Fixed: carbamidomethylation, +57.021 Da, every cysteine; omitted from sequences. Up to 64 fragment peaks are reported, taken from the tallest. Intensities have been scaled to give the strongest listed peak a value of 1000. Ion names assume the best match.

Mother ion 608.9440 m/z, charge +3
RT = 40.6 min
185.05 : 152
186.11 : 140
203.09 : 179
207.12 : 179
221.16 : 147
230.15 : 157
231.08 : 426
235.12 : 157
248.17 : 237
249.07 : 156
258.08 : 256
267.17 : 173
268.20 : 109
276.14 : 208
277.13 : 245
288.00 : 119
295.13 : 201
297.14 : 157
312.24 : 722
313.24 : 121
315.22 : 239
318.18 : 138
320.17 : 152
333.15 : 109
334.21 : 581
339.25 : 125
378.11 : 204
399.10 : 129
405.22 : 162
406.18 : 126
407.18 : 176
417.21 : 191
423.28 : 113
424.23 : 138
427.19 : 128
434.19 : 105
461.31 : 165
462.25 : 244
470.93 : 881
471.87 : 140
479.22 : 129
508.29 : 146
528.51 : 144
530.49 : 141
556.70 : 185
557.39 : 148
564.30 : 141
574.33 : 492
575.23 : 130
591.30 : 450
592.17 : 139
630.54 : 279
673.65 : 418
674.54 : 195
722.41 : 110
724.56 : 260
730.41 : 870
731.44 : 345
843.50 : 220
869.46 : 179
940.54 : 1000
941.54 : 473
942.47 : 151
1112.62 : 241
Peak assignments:
a2 203.09
b2 231.08
y2 312.24
b3 378.11
y3 427.19
b8-H2O++ 434.19
y8++ 470.93
b4 479.22
y9++ 528.51
y4 574.33
y4 isotope 575.23
y11++ 630.54
y12++ 673.65
y13++ 724.56
y6 730.41
y6 isotope 731.44
y7 843.50
y8 940.54
y8 isotope 941.54
y10 1112.62
ID: DDFTSFGDPLGVFDHR
How sure: very high
Modifications: none | Formula: C82H113N21O27 | Backbone bonds with an ion: 12 of 15 | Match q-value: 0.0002 | Measured neutral mass: 1823.810 Da | Order not fixed by the main ion series: G11-V12, H15-R16

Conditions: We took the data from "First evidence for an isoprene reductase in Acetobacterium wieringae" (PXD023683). Sample details: organism: enrichment culture (Acetobacterium wieringae and Comamonas sp.); material: cells; medium: H2/bicarbonate minimal medium; treatment: isoprene; time: 10 days. enzyme=trypsin. Instrument and fragmentation method: Orbitrap Fusion Lumos, HCD. Fragment m/z values are accurate only to about 0.5.